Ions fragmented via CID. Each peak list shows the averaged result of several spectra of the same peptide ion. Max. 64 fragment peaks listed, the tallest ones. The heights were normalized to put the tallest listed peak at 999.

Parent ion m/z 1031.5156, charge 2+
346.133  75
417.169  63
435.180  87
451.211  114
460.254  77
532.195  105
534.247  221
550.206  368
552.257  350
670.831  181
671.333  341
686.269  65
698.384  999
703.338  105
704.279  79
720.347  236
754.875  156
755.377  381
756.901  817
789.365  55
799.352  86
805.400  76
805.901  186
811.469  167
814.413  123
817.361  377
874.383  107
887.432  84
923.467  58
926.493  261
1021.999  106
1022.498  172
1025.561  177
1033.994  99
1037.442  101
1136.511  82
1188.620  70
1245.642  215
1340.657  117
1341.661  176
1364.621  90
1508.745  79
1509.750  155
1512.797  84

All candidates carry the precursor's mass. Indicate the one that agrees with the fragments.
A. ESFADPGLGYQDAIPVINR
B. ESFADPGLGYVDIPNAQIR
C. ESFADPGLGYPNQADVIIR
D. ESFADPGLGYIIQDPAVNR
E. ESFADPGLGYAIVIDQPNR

ESFADPGLGYVDIPNAQIR, listed as B. How many b and y ions match? 13 for A, 18 for B, 13 for C, 14 for D and 13 for E.

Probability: 99%
Marked peaks:
y6 698.38
y7 811.47
y8 926.49
y9 1025.56
y10 1188.62
y11 1245.64
y14 1512.80
y14++ 756.90
y15++ 814.41
y17++ 923.47
b4 435.18
b5 550.21
b7 704.28
b8 817.36
b9 874.38
b10 1037.44
b11 1136.51
b13 1364.62
y15-NH3++ 805.90
b3-H2O 346.13
b4-H2O 417.17
b5-H2O 532.20
b7-H2O 686.27
b8-H2O 799.35
a8 789.37
precursor-H2O++ 1022.50